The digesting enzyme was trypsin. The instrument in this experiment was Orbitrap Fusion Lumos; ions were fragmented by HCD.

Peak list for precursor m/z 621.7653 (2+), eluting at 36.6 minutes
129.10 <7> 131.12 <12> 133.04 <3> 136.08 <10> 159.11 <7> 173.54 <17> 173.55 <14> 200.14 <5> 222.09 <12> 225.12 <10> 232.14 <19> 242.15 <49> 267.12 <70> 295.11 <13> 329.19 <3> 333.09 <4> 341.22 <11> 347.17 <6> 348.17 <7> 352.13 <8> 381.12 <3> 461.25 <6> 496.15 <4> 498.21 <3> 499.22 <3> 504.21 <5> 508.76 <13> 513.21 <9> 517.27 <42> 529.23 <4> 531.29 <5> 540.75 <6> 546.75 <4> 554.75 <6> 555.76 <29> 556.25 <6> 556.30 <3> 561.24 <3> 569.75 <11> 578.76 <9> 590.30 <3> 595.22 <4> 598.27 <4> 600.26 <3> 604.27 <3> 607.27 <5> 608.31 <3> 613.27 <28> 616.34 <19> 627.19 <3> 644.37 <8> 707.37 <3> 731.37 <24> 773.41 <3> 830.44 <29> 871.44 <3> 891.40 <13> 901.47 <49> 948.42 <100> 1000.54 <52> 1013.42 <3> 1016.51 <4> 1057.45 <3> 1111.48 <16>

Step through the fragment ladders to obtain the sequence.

Charge 2+ and m/z 621.7653 put the neutral mass of the precursor at 1241.516 Da.

y ions: C-terminus first, starting mass water plus a proton (19.018):
y2 232.14: +213.12 = maybe G + R, or N + V; order not shown
y3 347.17: +115.03 = D
y5 517.27: +170.10 = maybe A + V, or G + L/I; order not shown
y6 616.34: +99.07 = V
y7 731.37: +115.03 = D
y8 891.40: +160.03 = C(+57.02)
y9 948.42: +57.02 = G
y10 1111.48: +163.06 = Y
Difference between MH+ and the last y ion: 131.04 = M

Reading from the N-terminal end, the b series starts at a proton (1.007):
b2 295.11: +294.10 = maybe F + M(+15.99), or M + Y; order not shown
b3 352.13: +57.02 = G
b5 627.19: +275.06 = maybe C(+57.02) + D; order not shown

So far the sequence reads MYGC(+57.02)DV[170.10 Da]D[213.12 Da], with masses in place of the unread parts.

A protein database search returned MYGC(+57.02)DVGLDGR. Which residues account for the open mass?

The gap of 170.10 is GL, calculated 170.106.
The gap of 213.12 is GR, calculated 213.123.
The whole peptide comes to 1241.517 Da, against 1241.516 measured.

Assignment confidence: very strong, 99%
Annotation: 133.04 immonium C(cam); 136.08 immonium Y; 232.14 y2; 267.12 a2; 295.11 b2; 333.09 int GC(+57.02)D; 347.17 y3; 352.13 b3; 381.12 int YGC(+57.02); 496.15 int YGC(+57.02)D; 517.27 y5; 556.25 y10(2+); 616.34 y6; 627.19 b5; 731.37 y7; 891.40 y8; 948.42 y9; 1111.48 y10
Likely interfering peptide: LQVAGEITTGPR [z=2] - 242.15 b2; 329.19 y3; 341.22 b3; 531.29 y5; 644.37 y6; 773.41 y7; 830.44 y8; 901.47 y9; 1000.54 y10